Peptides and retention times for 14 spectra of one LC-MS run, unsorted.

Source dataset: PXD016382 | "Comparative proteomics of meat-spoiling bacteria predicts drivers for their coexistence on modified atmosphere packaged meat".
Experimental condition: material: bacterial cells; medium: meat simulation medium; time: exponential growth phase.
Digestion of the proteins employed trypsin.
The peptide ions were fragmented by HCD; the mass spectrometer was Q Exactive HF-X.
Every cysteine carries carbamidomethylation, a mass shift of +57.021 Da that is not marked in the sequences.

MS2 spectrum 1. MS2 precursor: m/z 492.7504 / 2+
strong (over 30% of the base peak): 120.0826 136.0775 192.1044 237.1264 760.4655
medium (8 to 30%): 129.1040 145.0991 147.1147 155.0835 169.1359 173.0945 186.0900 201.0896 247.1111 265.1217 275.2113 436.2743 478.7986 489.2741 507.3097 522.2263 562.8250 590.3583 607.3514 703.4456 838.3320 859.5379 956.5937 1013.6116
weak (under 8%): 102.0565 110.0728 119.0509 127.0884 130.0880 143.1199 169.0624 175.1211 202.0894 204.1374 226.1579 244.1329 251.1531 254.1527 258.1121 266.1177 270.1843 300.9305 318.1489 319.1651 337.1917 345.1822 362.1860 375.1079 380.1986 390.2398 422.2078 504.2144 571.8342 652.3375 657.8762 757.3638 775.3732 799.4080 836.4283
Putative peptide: ANFYGIDGK (99%)
Labelled peaks: 147.1147 is y1, 204.1374 is y2, 319.1651 is y3, 489.2741 is y5, 652.3375 is y6, 799.4080 is y7, 186.0900 is b2, 129.1040 is y1-H2O, 130.0880 is y1-NH3, 169.0624 is b2-NH3, 120.0826 is imm. F, 136.0775 is imm. Y
Likely also present: YTAEGPVGLVTDKK (3+, m/z 493.27): 265.1217 is b2, 275.2113 is y2, 390.2398 is y3, 522.2263 is b5, 590.3583 is y5, 703.4456 is y6, 760.4655 is y7, 775.3732 is b8, 859.5379 is y8, 956.5937 is y9, 1013.6116 is y10
Elution time: 40.3 minutes

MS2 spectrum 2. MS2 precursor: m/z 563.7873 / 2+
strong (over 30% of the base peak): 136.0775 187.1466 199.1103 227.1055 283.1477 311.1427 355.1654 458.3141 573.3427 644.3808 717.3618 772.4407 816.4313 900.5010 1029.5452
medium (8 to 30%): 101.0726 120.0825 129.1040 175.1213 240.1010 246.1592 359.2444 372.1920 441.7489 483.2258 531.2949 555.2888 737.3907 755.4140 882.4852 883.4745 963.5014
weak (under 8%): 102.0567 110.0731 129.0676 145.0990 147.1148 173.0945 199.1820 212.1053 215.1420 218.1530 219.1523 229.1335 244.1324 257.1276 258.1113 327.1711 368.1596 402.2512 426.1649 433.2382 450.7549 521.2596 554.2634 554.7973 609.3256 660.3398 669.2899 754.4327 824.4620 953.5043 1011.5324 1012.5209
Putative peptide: YFVGEELNR (99%)
Labelled peaks: 175.1213 is y1, 402.2512 is y3, 531.2949 is y4, 660.3398 is y5, 717.3618 is y6, 816.4313 is y7, 963.5014 is y8, 311.1427 is b2, 283.1477 is a2, 102.0567 is imm. E, 120.0825 is imm. F, 136.0775 is imm. Y
Elution time: 42.4 minutes

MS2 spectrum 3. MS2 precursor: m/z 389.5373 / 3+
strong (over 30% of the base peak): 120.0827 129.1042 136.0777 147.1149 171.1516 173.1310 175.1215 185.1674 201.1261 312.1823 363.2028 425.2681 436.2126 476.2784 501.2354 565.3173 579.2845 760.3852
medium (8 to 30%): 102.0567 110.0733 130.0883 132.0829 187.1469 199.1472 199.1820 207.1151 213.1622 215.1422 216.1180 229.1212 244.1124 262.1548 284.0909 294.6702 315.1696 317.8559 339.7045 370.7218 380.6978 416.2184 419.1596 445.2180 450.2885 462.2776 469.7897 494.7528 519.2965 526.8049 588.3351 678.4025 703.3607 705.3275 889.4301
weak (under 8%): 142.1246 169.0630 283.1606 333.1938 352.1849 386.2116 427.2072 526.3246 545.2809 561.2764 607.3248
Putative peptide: KGEADFGVTSR (99%)
Labelled peaks: 175.1215 is y1, 262.1548 is y2, 363.2028 is y3, 519.2965 is y5, 315.1696 is b3, 386.2116 is b4, 501.2354 is b5, 705.3275 is b7, 102.0567 is imm. E, 120.0827 is imm. F
Elution time: 31.3 minutes

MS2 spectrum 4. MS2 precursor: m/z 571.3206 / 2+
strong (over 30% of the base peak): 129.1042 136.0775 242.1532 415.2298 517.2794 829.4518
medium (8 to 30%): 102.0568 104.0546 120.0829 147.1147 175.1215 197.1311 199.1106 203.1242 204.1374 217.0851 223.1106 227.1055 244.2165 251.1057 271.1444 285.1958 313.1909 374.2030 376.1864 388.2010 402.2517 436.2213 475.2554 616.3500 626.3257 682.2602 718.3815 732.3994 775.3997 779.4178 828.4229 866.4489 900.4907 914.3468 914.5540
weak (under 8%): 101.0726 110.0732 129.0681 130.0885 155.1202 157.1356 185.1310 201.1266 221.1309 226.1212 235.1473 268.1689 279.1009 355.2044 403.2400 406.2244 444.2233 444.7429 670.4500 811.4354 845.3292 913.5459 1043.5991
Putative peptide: GALAPGTVVGDGK (99%)
Labelled peaks: 147.1147 is y1, 204.1374 is y2, 376.1864 is y4, 475.2554 is y5, 732.3994 is y8, 829.4518 is y9, 415.2298 is y9++, 900.4907 is y10, 129.0681 is b2, 242.1532 is b3, 313.1909 is b4, 129.1042 is y1-H2O, 130.0885 is y1-NH3, 811.4354 is y9-H2O, 406.2244 is y9-H2O++, 101.0726 is a2, 285.1958 is a4, 226.1212 is internal APG, 355.2044 is internal PGTV
Elution time: 37.8 minutes

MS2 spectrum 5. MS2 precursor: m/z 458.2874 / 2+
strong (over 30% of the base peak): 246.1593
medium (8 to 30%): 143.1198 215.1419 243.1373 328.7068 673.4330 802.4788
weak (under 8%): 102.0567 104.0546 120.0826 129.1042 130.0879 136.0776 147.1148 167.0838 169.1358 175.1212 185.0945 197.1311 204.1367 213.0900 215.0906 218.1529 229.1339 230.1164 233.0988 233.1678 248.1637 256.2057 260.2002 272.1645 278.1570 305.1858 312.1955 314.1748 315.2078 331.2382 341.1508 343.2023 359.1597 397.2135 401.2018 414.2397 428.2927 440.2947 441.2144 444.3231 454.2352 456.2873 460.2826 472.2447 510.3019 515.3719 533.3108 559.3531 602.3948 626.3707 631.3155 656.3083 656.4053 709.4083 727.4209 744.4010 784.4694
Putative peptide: IEASAIIAK (99%)
Labelled peaks: 147.1148 is y1, 218.1529 is y2, 331.2382 is y3, 444.3231 is y4, 602.3948 is y6, 673.4330 is y7, 802.4788 is y8, 243.1373 is b2, 314.1748 is b3, 472.2447 is b5, 129.1042 is y1-H2O, 130.0879 is y1-NH3, 656.4053 is y7-NH3, 328.7068 is y7-NH3++, 784.4694 is y8-H2O, 454.2352 is b5-H2O, 215.1419 is a2, 230.1164 is internal ASA, 272.1645 is internal SAI, 343.2023 is internal ASAI, 359.1597 is internal EASA, 102.0567 is imm. E
Elution time: 39.6 minutes

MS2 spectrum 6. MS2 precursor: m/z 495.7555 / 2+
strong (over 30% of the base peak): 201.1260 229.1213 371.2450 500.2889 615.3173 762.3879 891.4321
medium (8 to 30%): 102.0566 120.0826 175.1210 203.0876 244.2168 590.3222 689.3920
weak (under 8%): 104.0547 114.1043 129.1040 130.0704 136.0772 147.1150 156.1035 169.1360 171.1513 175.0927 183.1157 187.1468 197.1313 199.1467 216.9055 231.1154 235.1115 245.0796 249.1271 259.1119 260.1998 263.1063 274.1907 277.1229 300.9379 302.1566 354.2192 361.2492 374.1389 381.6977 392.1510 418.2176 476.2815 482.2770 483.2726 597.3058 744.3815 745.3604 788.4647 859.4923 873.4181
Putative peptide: VEFDEPVR (99%)
Labelled peaks: 175.1210 is y1, 274.1907 is y2, 371.2450 is y3, 500.2889 is y4, 615.3173 is y5, 762.3879 is y6, 381.6977 is y6++, 891.4321 is y7, 229.1213 is b2, 354.2192 is y3-NH3, 482.2770 is y4-H2O, 597.3058 is y5-H2O, 744.3815 is y6-H2O, 745.3604 is y6-NH3, 873.4181 is y7-H2O, 201.1260 is a2, 169.1360 is internal PV-CO, 197.1313 is internal PV, 235.1115 is internal FD-CO, 245.0796 is internal DE, 249.1271 is internal EF-CO, 259.1119 is internal EF-H2O, 263.1063 is internal FD, 277.1229 is internal EF, 374.1389 is internal EFD-H2O, 392.1510 is internal EFD, 102.0566 is imm. E, 120.0826 is imm. F
Elution time: 39.1 minutes

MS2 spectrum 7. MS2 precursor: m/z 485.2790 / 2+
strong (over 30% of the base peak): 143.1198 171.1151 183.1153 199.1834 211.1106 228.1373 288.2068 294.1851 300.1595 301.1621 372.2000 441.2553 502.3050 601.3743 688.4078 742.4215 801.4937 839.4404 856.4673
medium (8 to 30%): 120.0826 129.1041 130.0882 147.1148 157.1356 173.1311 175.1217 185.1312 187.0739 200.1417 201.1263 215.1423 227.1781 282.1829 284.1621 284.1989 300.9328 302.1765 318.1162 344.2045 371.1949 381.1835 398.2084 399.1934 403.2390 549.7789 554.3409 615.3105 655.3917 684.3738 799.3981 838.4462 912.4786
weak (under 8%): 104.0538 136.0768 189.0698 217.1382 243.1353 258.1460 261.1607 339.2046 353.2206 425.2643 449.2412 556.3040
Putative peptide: LNSTLFFK (99%)
Labelled peaks: 147.1148 is y1, 294.1851 is y2, 441.2553 is y3, 554.3409 is y4, 655.3917 is y5, 742.4215 is y6, 856.4673 is y7, 228.1373 is b2, 129.1041 is y1-H2O, 130.0882 is y1-NH3, 839.4404 is y7-NH3, 211.1106 is b2-NH3, 398.2084 is b4-H2O, 399.1934 is b4-NH3, 200.1417 is a2, 284.1621 is internal STL-H2O, 302.1765 is internal STL, 120.0826 is imm. F
Likely also present: ILMGELDQMHLR (3+, m/z 485.93): 175.1217 is y1, 227.1781 is b2, 288.2068 is y2, 425.2643 is y3, 684.3738 is y5, 799.3981 is y6, 912.4786 is y7
Elution time: 51.2 minutes

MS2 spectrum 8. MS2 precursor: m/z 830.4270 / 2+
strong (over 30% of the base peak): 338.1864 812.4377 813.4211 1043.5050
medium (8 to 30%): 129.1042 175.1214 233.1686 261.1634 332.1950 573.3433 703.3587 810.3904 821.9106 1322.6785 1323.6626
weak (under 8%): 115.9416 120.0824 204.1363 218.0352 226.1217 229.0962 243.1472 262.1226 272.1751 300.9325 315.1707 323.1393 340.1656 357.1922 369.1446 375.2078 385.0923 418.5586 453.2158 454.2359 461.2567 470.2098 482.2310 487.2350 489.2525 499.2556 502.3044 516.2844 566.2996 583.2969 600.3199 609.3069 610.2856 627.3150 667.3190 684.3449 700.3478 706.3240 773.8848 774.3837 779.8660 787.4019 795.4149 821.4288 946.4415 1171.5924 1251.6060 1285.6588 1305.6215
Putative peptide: LFNNKPNEHLDYR (99%)
Labelled peaks: 175.1214 is y1, 338.1864 is y2, 453.2158 is y3, 566.2996 is y4, 703.3587 is y5, 1043.5050 is y8, 1171.5924 is y9, 700.3478 is y11++, 773.8848 is y12++, 261.1634 is b2, 375.2078 is b3, 489.2525 is b4, 1322.6785 is b11, 600.3199 is b5-NH3, 233.1686 is a2, 461.2567 is a4, 821.4288 is precursor-H2O++, 821.9106 is precursor-NH3++, 229.0962 is internal NN, 243.1472 is internal NK, 262.1226 is internal FN, 357.1922 is internal NNK, 706.3240 is internal PNEHLD, 120.0824 is imm. F, 774.3837 is y12++ isotope
Elution time: 34.6 minutes

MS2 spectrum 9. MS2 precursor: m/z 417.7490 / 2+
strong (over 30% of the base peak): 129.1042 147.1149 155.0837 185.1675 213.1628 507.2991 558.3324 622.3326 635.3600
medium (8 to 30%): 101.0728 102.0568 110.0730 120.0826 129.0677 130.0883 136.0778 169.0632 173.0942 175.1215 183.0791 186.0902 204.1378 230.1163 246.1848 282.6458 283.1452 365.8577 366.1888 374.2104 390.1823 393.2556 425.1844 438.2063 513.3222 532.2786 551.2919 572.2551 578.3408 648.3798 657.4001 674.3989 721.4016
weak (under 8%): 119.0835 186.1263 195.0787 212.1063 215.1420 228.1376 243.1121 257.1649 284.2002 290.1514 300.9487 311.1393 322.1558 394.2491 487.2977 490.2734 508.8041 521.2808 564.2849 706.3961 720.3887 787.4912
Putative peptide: IVAISM(ox)GK (99%)
Labelled peaks: 147.1149 is y1, 204.1378 is y2, 438.2063 is y4, 551.2919 is y5, 622.3326 is y6, 721.4016 is y7, 213.1628 is b2, 284.2002 is b3, 129.1042 is y1-H2O, 130.0883 is y1-NH3, 186.1263 is y2-H2O, 374.2104 is y4-CH4SO, 487.2977 is y5-CH4SO, 558.3324 is y6-CH4SO, 657.4001 is y7-CH4SO, 185.1675 is a2
Likely also present: EAGANFVK (2+, m/z 418.23): 246.1848 is y2, 393.2556 is y3, 507.2991 is y4, 578.3408 is y5, 635.3600 is y6, 706.3961 is y7
Elution time: 31.2 minutes

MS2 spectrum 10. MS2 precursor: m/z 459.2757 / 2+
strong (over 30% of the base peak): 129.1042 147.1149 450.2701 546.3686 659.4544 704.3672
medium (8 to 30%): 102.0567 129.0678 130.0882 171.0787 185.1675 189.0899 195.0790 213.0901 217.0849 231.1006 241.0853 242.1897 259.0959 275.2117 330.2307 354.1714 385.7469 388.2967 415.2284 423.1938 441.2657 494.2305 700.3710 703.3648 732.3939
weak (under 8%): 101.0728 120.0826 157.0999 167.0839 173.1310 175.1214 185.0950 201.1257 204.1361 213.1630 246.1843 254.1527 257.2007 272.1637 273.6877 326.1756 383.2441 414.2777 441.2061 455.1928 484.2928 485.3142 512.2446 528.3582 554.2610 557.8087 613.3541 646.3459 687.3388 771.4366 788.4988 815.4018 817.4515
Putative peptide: EELSALKK (99%)
Labelled peaks: 147.1149 is y1, 275.2117 is y2, 388.2967 is y3, 546.3686 is y5, 273.6877 is y5++, 659.4544 is y6, 330.2307 is y6++, 788.4988 is y7, 259.0959 is b2, 771.4366 is b7, 129.1042 is y1-H2O, 130.0882 is y1-NH3, 257.2007 is y2-H2O, 528.3582 is y5-H2O, 385.7469 is y7-H2O++, 241.0853 is b2-H2O, 354.1714 is b3-H2O, 441.2061 is b4-H2O, 512.2446 is b5-H2O, 102.0567 is a1, 231.1006 is a2, 450.2701 is precursor-H2O++, 173.1310 is internal LS-CO, 201.1257 is internal LS, 242.1897 is internal LK, 254.1527 is internal LSA-H2O, 272.1637 is internal LSA
Elution time: 29.0 minutes

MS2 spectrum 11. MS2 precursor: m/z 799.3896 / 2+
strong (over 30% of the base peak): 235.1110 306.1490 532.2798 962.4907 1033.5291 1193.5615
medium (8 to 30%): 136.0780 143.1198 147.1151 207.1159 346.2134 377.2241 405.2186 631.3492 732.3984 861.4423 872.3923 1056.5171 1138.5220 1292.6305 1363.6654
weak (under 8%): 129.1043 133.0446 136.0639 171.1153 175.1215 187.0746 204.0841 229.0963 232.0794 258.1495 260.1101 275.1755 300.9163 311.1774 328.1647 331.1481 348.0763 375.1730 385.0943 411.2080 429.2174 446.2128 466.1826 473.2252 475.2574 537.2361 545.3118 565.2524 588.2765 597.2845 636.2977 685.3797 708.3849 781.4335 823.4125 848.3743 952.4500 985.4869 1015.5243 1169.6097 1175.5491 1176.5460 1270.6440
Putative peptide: AYAVCATETVGEAQK (99%)
Labelled peaks: 147.1151 is y1, 275.1755 is y2, 346.2134 is y3, 475.2574 is y4, 532.2798 is y5, 631.3492 is y6, 732.3984 is y7, 861.4423 is y8, 962.4907 is y9, 1033.5291 is y10, 1193.5615 is y11, 597.2845 is y11++, 1292.6305 is y12, 1363.6654 is y13, 235.1110 is b2, 306.1490 is b3, 405.2186 is b4, 565.2524 is b5, 129.1043 is y1-H2O, 258.1495 is y2-NH3, 1015.5243 is y10-H2O, 1175.5491 is y11-H2O, 1176.5460 is y11-NH3, 588.2765 is y11-H2O++, 848.3743 is b8-H2O, 207.1159 is a2, 377.2241 is a4, 143.1198 is internal AV-CO, 171.1153 is internal AV, 187.0746 is internal GE, 204.0841 is internal CA-CO, 232.0794 is internal CA, 260.1101 is internal VC, 331.1481 is internal AVC, 133.0446 is imm. C(cam), 136.0780 is imm. Y
Likely also present: NNVTIAIGCTGGQHR (2+, m/z 799.41): 175.1215 is y1, 229.0963 is b2, 328.1647 is b3, 429.2174 is b4, 872.3923 is y8, 1056.5171 is y10, 1270.6440 is y12
Elution time: 36.8 minutes

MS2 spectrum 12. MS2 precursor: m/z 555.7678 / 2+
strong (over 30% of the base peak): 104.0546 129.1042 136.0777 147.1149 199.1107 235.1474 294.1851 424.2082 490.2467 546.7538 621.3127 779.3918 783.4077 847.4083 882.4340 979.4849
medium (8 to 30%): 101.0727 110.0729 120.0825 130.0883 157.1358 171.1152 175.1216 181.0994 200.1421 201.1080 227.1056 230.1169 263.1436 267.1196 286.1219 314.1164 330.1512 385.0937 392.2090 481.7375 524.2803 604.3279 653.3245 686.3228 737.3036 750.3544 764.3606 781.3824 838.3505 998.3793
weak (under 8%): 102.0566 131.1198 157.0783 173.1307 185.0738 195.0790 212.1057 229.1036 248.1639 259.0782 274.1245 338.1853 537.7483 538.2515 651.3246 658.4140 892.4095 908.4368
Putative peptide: MPTQETEFK (99%)
Labelled peaks: 147.1149 is y1, 294.1851 is y2, 524.2803 is y4, 653.3245 is y5, 781.3824 is y6, 882.4340 is y7, 979.4849 is y8, 490.2467 is y8++, 229.1036 is b2, 330.1512 is b3, 129.1042 is y1-H2O, 130.0883 is y1-NH3, 764.3606 is y6-NH3, 481.7375 is y8-NH3++, 201.1080 is a2, 101.0727 is imm. Q, 102.0566 is imm. E, 104.0546 is imm. M, 120.0825 is imm. F
Elution time: 34.3 minutes

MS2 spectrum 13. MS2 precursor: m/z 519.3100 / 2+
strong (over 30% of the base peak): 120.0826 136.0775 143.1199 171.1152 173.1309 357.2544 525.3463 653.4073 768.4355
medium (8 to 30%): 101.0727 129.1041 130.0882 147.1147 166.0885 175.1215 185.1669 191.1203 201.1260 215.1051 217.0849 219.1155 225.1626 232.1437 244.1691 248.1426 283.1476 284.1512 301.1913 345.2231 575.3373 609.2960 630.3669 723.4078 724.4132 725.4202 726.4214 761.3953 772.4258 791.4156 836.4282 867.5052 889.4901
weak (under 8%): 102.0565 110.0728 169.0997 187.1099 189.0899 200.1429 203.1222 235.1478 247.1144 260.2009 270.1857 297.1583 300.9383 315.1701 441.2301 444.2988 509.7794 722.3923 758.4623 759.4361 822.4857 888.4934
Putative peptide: GLVDGAPAPIK (99%)
Labelled peaks: 147.1147 is y1, 260.2009 is y2, 357.2544 is y3, 525.3463 is y5, 653.4073 is y7, 768.4355 is y8, 867.5052 is y9, 171.1152 is b2, 270.1857 is b3, 129.1041 is y1-H2O, 130.0882 is y1-NH3, 143.1199 is a2, 297.1583 is internal GAPA
Elution time: 42.5 minutes

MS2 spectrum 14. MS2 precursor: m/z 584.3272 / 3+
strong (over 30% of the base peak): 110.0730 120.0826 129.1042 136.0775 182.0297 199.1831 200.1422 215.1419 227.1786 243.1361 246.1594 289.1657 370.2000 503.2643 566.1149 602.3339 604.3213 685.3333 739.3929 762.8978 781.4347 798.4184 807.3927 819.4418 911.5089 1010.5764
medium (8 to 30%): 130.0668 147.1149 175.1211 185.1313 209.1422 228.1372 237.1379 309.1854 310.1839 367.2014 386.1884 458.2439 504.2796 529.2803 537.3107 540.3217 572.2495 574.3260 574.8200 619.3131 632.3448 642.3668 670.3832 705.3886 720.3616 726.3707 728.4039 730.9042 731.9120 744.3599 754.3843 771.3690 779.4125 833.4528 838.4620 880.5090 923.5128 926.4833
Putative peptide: ILDGTENKVPFGLGYK (99%)
Labelled peaks: 147.1149 is y1, 310.1839 is y2, 367.2014 is y3, 537.3107 is y5, 781.4347 is y7, 880.5090 is y8, 705.3886 is y13++, 762.8978 is y14++, 819.4418 is y15++, 227.1786 is b2, 129.1042 is y1-H2O, 754.3843 is y14-NH3++, 199.1831 is a2, 228.1372 is internal GLG, 120.0826 is imm. F, 136.0775 is imm. Y
Elution time: 49.6 minutes